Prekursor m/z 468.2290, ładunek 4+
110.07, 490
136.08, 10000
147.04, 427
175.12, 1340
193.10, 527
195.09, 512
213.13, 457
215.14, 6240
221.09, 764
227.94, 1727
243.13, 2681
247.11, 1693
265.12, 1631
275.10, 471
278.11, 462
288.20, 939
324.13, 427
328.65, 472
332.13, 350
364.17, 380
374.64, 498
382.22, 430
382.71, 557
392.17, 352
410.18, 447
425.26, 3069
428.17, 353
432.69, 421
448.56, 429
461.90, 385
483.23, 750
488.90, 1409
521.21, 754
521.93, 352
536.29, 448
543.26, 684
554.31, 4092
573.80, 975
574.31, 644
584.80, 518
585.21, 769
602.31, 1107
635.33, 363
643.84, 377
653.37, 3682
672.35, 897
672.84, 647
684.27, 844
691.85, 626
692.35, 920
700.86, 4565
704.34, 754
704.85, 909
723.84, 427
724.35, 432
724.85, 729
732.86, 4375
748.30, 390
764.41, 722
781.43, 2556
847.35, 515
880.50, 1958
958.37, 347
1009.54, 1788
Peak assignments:
- 175.12: y1 +R
- 288.20: y2 +I
- 425.26: y3 +H
- 213.13: y3²⁺
- 554.31: y4 +E
- 653.37: y5 +V
- 781.43: y6 +Q
- 880.50: y7 +V
- 1009.54: y8 +E
- 573.80: y9²⁺ +H
- 602.31: y10²⁺ +G
- 704.34: y12²⁺ +GM[Oxidation]
- 732.86: y13²⁺ +G
- 488.90: y13³⁺
- 543.26: y14³⁺ +Y
- 243.13: b2 +LE
- 536.29: y4-H2O
- 764.41: y6-NH3
- 382.22: y6-H2O²⁺
- 382.71: y6-NH3²⁺
- 700.86: y13-CH4SO²⁺
- 723.84: y13-H2O²⁺
- 215.14: a2
- 193.10: int YG-CO
- 195.09: int GH
- 221.09: int YG
- 278.11: int YGG
- 324.13: int GHE
- 110.07: immonium H
- 136.08: immonium Y
- 704.85: y12²⁺ 13C
- 724.35: y13-H2O²⁺ 13C
Top candidate: LEYGGM[Oxidation]GHEVQVEHIR (secure, 99%)
Modified residues: oxidation on M6; Bond coverage: 13 of 15; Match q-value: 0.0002; Species: Heterocephalus glaber; Precursor neutral mass: 1868.887 Da

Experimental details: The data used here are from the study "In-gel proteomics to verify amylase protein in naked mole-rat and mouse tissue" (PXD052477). Species in the dataset: Mus musculus and Heterocephalus glaber. The study asks how naked mole-rat hearts handle glycogen under anoxia and whether amylase protein is present in naked mole-rat and mouse organs. Heart, liver and brain homogenates from both species were separated by SDS-PAGE, and bands in the expected amylase size ranges were excised and analysed by proteomics to verify amylase. Experimental condition: extract: in-gel tryptic digest. The protein sample was treated with trypsin for digestion. How were the spectra acquired? On Orbitrap Exploris 480, using HCD.